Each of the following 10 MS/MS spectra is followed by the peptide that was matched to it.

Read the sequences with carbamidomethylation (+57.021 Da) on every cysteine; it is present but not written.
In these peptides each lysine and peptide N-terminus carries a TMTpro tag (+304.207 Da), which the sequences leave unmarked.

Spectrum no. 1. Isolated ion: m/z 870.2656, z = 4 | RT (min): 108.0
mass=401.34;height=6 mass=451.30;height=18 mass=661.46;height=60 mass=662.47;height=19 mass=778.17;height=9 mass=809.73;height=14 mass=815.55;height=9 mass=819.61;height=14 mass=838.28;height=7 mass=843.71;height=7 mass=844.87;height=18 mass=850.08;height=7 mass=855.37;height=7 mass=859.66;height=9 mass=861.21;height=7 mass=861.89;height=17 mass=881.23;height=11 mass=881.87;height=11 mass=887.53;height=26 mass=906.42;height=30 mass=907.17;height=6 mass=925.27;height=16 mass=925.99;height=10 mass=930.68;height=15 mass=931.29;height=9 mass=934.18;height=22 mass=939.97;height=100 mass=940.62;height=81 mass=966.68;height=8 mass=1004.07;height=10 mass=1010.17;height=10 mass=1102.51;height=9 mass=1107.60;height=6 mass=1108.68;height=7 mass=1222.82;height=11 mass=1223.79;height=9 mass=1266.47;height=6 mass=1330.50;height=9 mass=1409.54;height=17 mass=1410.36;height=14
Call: KTPEVVQSTRPIIEGSISQGTPIK
Reliability: 90%
Chemical formula: C136[13C]21H268N34[15N]6O46
Monoisotopic mass: 3477.0388 Da
Explained intensity: 56%
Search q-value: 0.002
Species: Homo sapiens
Fragment ions: 451.30 = y1; 661.46 = y3; 662.47 = y3+i; 778.17 = b16^3; 819.61 = y5; 844.87 = b18^3; 881.23 = y22^3 or b19-H2O^3; 887.53 = b19^3; 906.42 = b20^3; 930.68 = y6-NH3; 939.97 = b21^3; 1010.17 = b23^3; 1108.68 = y18^2; 1222.82 = b17^2; 1266.47 = b18^2; 1330.50 = b19^2; 1409.54 = b21^2

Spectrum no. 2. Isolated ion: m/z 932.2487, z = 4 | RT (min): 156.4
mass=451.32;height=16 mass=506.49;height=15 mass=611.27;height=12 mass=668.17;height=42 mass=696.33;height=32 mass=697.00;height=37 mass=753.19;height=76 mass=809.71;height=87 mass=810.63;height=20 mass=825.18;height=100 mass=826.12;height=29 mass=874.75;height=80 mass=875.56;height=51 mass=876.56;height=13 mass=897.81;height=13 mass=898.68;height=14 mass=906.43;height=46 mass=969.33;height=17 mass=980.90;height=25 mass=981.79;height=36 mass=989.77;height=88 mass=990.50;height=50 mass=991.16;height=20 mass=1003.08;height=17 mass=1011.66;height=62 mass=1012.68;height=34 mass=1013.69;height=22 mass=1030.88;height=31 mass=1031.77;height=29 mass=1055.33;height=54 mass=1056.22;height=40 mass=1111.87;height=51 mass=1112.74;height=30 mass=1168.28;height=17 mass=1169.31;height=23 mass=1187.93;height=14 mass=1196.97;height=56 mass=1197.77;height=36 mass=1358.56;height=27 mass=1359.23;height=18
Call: VAM(ox)LYLPLIGIIMETVPQLYDFTETHNQR
Reliability: 90%
Chemical formula: C164[13C]7H270N38[15N]2O48S2
Monoisotopic mass: 3724.9533 Da
Explained intensity: 46%
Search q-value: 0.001
Species: Homo sapiens
Fragment ions: 506.49 = b6^2; 825.18 = y13^2; 874.75 = y14^2; 898.68 = b5; 989.77 = y16^2; 990.50 = b15^2; 1011.66 = b6; 1012.68 = b6+i; 1030.88 = b16-H2O^2; 1055.33 = y17^2; 1111.87 = y18^2; 1168.28 = y19^2; 1196.97 = y20^2; 1358.56 = y23^2

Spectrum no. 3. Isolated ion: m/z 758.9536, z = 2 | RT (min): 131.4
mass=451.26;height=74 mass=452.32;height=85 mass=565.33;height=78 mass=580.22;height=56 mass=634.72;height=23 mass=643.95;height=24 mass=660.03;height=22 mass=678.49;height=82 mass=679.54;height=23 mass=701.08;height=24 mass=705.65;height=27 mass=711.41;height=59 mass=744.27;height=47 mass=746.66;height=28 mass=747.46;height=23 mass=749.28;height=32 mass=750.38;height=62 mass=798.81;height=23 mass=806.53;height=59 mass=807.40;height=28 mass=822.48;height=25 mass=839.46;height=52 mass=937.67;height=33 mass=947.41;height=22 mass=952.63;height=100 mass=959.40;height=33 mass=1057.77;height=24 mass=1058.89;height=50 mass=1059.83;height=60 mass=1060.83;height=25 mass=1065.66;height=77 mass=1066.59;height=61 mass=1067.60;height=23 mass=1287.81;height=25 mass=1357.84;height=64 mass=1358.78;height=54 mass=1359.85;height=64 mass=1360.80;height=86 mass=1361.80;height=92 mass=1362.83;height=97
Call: FIIQMEK
Reliability: 99%
Chemical formula: C58[13C]14H119N11[15N]4O17S
Monoisotopic mass: 1515.8980 Da
Explained intensity: 40%
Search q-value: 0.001
Species: Homo sapiens
Fragment ions: 451.26 = y1; 452.32 = b1; 565.33 = b2; 678.49 = b3; 679.54 = b3+i; 711.41 = y3; 806.53 = b4; 807.40 = b4+i; 822.48 = y4-NH3; 839.46 = y4; 937.67 = b5; 952.63 = y5; 1065.66 = y6

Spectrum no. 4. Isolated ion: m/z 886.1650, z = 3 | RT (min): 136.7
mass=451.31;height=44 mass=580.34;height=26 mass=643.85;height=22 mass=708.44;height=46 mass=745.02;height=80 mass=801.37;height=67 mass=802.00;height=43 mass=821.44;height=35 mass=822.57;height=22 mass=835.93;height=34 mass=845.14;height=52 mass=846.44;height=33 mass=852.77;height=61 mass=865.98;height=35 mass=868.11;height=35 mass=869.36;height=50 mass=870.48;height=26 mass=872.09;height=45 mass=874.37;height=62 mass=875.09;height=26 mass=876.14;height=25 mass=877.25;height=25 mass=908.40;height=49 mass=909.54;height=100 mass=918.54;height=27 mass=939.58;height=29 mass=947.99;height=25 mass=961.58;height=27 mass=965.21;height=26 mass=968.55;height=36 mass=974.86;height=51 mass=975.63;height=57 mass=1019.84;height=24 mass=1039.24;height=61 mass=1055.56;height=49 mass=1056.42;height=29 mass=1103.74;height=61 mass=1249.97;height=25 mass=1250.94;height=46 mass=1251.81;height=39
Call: KEDFTMQISFLQEK
Reliability: 99%
Chemical formula: C102[13C]21H197N21[15N]6O34S
Monoisotopic mass: 2655.4764 Da
Explained intensity: 41%
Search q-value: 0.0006
Species: Homo sapiens
Fragment ions: 451.31 = y1; 580.34 = y2; 708.44 = y3; 745.02 = b7^2; 801.37 = b8^2; 821.44 = y4; 822.57 = y4+i; 845.14 = b9^2; 918.54 = b10^2; 968.55 = y5; 974.86 = b11^2; 1039.24 = b12^2; 1055.56 = y6; 1056.42 = y6+i; 1103.74 = b13^2

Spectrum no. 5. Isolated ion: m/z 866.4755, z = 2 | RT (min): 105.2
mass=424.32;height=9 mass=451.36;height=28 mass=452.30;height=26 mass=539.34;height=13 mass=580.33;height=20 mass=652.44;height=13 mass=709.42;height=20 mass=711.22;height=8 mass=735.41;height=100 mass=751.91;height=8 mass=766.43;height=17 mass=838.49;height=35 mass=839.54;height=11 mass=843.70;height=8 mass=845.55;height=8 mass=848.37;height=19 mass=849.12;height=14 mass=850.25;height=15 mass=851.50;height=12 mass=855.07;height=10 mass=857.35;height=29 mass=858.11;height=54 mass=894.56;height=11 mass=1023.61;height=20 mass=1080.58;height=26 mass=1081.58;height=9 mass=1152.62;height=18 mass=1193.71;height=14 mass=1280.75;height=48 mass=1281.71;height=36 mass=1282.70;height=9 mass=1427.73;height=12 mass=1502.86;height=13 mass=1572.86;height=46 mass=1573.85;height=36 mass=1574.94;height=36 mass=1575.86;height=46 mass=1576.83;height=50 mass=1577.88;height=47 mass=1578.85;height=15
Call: FSLNQEEEK
Reliability: 99%
Chemical formula: C64[13C]14H124N14[15N]4O25
Monoisotopic mass: 1730.9336 Da
Explained intensity: 38%
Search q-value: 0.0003
Species: Homo sapiens
Fragment ions: 424.32 = a1; 451.36 = y1; 452.30 = b1; 539.34 = b2; 580.33 = y2; 652.44 = b3; 709.42 = y3; 766.43 = b4; 838.49 = y4; 839.54 = y4+i; 857.35 = prec-H2O^2; 894.56 = b5; 1023.61 = b6; 1080.58 = y6; 1081.58 = y6+i; 1152.62 = b7; 1193.71 = y7; 1280.75 = y8

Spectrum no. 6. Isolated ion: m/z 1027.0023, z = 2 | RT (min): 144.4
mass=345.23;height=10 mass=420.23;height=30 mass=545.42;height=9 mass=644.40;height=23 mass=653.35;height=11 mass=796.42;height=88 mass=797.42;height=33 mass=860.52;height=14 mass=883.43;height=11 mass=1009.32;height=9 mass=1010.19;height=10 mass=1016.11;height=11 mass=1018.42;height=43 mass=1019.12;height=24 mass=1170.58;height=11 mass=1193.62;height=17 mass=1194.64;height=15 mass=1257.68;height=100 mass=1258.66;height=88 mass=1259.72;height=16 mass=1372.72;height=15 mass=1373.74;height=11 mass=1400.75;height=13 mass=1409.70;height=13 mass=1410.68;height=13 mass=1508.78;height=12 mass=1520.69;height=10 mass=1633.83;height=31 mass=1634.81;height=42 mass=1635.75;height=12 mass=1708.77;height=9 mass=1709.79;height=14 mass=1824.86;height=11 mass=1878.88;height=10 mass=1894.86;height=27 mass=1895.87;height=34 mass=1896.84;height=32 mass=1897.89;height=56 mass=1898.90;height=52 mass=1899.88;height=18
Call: DNFDSFYSEVAELGR
Reliability: 99%
Chemical formula: C85[13C]7H134N20[15N]2O31
Monoisotopic mass: 2051.9761 Da
Explained intensity: 61%
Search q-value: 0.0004
Species: Homo sapiens
Fragment ions: 345.23 = y3; 420.23 = b1; 545.42 = y5; 644.40 = y6; 653.35 = a3; 796.42 = b4; 797.42 = b4+i; 860.52 = y8; 883.43 = b5; 1018.42 = prec-H2O^2; 1170.58 = y10; 1193.62 = b7; 1194.64 = b7+i; 1257.68 = y11; 1258.66 = y11+i; 1372.72 = y12; 1373.74 = y12+i; 1409.70 = b9; 1410.68 = b9+i; 1508.78 = b10; 1633.83 = y14; 1708.77 = b12; 1878.88 = b14

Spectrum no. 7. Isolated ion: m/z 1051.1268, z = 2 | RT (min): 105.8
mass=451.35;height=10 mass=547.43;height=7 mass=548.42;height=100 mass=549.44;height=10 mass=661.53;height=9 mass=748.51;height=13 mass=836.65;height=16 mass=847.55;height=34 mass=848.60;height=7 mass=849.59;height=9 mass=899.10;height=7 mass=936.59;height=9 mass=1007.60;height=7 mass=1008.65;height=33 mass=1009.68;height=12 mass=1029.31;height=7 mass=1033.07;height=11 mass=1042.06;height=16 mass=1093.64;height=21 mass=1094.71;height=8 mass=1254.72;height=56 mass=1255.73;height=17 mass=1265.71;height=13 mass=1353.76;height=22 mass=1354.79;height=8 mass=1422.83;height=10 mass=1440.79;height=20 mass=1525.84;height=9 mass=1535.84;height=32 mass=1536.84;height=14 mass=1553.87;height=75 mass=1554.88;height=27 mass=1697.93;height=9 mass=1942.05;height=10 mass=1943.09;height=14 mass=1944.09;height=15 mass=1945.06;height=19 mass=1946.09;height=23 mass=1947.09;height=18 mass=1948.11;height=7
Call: VKGDMDVSLPK
Reliability: 99%
Chemical formula: C75[13C]21H164N16[15N]6O26S
Monoisotopic mass: 2100.2434 Da
Explained intensity: 78%
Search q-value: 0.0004
Species: Homo sapiens
Fragment ions: 451.35 = y1; 547.43 = y7^2; 548.42 = y2; 549.44 = y2+i; 661.53 = y3; 748.51 = y4; 836.65 = b2; 847.55 = y5; 848.60 = y5+i; 849.59 = y10^2; 1008.65 = b4; 1009.68 = b4+i; 1042.06 = prec-H2O^2; 1093.64 = y7; 1094.71 = y7+i; 1254.72 = b6; 1255.73 = b6+i; 1265.71 = y9; 1353.76 = b7; 1354.79 = b7+i; 1422.83 = b8-H2O; 1440.79 = b8; 1535.84 = b9-H2O; 1553.87 = b9; 1554.88 = b9+i; 1697.93 = y10

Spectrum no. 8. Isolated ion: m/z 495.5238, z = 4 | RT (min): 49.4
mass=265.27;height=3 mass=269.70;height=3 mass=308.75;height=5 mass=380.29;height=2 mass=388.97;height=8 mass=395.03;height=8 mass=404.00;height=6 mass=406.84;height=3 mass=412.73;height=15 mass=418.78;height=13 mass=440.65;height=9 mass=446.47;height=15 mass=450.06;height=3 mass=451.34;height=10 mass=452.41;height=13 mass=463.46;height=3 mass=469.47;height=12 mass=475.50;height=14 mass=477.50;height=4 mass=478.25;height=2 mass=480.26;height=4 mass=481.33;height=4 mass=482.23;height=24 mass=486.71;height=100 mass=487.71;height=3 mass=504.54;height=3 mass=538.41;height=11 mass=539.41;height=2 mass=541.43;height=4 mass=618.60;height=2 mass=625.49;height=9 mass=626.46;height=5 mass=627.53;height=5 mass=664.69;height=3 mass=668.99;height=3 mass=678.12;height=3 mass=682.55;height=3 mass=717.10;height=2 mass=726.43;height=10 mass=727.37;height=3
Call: SHSLSQHTATSSK
Reliability: 99%
Chemical formula: C71[13C]14H141N21[15N]4O28
Monoisotopic mass: 1978.0729 Da
Explained intensity: 22%
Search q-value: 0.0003
Species: Homo sapiens
Fragment ions: 418.78 = b9^3; 451.34 = y1; 452.41 = b10^3; 538.41 = y2; 539.41 = y2+i; 541.43 = b7^2; 625.49 = y3; 682.55 = y10^2; 726.43 = y4; 727.37 = y4+i

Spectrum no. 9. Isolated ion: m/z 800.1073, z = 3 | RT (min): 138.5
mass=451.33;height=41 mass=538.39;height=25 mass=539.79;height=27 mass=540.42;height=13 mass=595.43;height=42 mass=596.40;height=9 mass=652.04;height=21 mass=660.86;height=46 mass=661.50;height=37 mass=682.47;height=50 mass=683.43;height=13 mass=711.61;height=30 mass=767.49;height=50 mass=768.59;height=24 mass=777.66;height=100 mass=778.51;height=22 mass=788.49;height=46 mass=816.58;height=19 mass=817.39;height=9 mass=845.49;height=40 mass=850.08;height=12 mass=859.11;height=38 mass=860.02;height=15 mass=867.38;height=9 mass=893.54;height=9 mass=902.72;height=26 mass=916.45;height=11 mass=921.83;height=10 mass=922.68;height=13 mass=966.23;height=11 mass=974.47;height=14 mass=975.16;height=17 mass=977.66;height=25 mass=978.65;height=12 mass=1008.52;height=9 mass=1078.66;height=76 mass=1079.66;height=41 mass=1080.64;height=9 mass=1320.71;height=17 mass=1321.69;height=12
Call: IFTTPLTPSQYYSGSK
Reliability: 99%
Chemical formula: C99[13C]14H174N20[15N]4O32
Monoisotopic mass: 2397.3077 Da
Explained intensity: 77%
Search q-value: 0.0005
Species: Homo sapiens
Fragment ions: 451.33 = y1; 538.39 = y2; 595.43 = y3; 596.40 = y3+i; 652.04 = y9-H2O^2; 660.86 = y9^2; 682.47 = y4; 683.43 = y4+i; 711.61 = y10^2; 767.49 = b4; 768.59 = b4+i; 777.66 = b11^2; 816.58 = y12^2; 845.49 = y5; 850.08 = b12-H2O^2; 859.11 = b12^2; 867.38 = y13^2; 893.54 = b13-H2O^2; 902.72 = b13^2; 974.47 = b15^2; 977.66 = b6; 978.65 = b6+i; 1008.52 = y6; 1078.66 = b7; 1079.66 = b7+i; 1320.71 = y9; 1321.69 = y9+i

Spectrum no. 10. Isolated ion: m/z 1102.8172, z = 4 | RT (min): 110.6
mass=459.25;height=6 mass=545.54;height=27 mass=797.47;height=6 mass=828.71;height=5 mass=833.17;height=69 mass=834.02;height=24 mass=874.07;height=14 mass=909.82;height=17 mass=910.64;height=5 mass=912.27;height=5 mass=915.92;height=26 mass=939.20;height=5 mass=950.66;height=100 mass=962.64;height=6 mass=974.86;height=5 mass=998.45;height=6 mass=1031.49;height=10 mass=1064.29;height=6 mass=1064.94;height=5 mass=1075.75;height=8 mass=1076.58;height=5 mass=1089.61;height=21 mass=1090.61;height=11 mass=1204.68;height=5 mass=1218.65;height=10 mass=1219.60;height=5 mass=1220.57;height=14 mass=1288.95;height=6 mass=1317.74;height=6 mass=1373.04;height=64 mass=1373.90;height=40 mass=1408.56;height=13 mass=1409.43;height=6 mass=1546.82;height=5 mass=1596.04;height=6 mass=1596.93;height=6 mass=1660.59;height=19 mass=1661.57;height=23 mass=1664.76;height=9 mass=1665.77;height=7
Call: STAPETAIECTQAPAPASEDEKVVVEPPEGEEK
Reliability: 90%
Chemical formula: C171[13C]21H310N40[15N]6O68S
Monoisotopic mass: 4407.2461 Da
Explained intensity: 52%
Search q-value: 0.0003
Species: Homo sapiens
Fragment ions: 545.54 = y7^2; 833.17 = b13^2; 915.92 = y20^3; 939.20 = y21^3; 962.64 = b7; 974.86 = y12^2; 1075.75 = b8; 1076.58 = b8+i; 1089.61 = y7; 1090.61 = y7+i; 1218.65 = y8; 1219.60 = y8+i; 1288.95 = y18^2; 1317.74 = y9; 1373.04 = y20^2; 1408.56 = y21^2; 1596.04 = b25^2; 1660.59 = b26^2; 1664.76 = b13; 1665.77 = b13+i

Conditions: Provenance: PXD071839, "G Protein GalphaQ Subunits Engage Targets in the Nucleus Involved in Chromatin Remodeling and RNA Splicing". Sample origin: Homo sapiens. Biotin labeling (500 µM, 1 h), streptavidin pulldown, on-bead trypsin digestion, TMT10plex labeling, high-pH reversed-phase fractionation into 8 fractions; nano-LC C18 on Orbitrap Fusion with multinotch SPS-MS3; Proteome Discoverer 2.4. Conditions of this sample: strain: HEK293A; material: cells; extract: streptavidin pulldown of biotinylated proteins; multiplexed conditions: Galphaq(Q209L)-TurboID, Galphaq(wild type)-TurboID, TurboID-CaaX control. Proteins were subjected to digestion with trypsin. Acquisition details: instrument Orbitrap Fusion, fragmentation CID. MS2 resolution: low (0.5 m/z tolerance).